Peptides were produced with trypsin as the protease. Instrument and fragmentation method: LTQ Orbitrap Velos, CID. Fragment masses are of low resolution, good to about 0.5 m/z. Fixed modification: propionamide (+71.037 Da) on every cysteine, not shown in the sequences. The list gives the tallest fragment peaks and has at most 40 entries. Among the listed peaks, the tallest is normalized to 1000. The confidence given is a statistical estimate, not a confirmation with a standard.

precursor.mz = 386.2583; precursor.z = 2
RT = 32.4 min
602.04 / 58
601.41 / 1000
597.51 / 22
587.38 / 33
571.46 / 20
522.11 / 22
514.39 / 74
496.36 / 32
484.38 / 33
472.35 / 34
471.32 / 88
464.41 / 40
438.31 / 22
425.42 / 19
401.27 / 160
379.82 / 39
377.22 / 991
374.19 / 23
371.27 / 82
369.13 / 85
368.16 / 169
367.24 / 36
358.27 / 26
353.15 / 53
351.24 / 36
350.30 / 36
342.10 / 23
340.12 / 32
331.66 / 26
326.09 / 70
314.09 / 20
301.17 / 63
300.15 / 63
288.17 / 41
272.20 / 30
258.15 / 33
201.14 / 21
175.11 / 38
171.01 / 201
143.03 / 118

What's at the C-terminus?
R, that is, arginine.

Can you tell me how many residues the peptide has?
The peptide is 7 residues long.

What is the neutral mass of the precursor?
The expression (m/z − 1.00728) × 2 evaluates to 770.502 Da.

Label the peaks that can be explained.
175.11	y(1) +R
288.17	y(2) +I
401.27	y(3) +I
514.39	y(4) +I
601.41	y(5) +S
171.01	b(2) +AV
258.15	b(3) +S
371.27	b(4) +I
484.38	b(5) +I
597.51	b(6) +I
496.36	y(4)-H2O
353.15	b(4)-H2O
143.03	a(2)
377.22	precursor-H2O 2+

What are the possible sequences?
{"AVSIIIR": "99%"}

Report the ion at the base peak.
m/z 601.41 represents y(5), namely the last 5 residues (SIIIR), charge 1+.

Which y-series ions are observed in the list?
y1, y2, y3, y4 and y5.

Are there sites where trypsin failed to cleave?
No.